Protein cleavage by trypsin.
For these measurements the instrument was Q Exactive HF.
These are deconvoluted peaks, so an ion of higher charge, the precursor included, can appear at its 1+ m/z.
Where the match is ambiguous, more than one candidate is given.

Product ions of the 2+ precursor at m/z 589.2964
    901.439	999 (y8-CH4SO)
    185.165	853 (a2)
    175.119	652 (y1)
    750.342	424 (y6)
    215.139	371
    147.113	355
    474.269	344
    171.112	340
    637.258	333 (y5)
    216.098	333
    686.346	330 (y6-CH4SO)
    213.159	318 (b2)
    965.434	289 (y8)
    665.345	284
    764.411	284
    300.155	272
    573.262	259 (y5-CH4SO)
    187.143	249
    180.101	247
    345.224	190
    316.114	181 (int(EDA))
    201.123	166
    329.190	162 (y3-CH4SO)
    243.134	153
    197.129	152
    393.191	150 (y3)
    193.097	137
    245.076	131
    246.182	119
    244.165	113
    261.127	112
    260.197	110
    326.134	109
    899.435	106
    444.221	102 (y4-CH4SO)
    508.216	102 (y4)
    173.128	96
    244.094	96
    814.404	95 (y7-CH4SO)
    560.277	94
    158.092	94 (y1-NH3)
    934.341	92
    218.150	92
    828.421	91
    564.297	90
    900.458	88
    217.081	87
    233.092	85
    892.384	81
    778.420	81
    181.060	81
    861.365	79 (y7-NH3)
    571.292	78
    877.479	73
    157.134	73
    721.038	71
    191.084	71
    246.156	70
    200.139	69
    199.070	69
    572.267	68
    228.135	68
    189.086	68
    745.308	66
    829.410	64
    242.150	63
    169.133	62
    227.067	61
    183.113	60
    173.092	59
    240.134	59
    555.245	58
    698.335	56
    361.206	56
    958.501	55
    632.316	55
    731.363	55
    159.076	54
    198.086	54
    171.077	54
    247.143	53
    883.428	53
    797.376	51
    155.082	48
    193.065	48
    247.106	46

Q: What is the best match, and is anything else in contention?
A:
1. LVSQIEDAM(ox)R (prob. 99%)

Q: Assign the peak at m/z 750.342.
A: m/z: 750.342 | Ion: y6 | Description: the last 6 residues (IEDAMR), charge 1+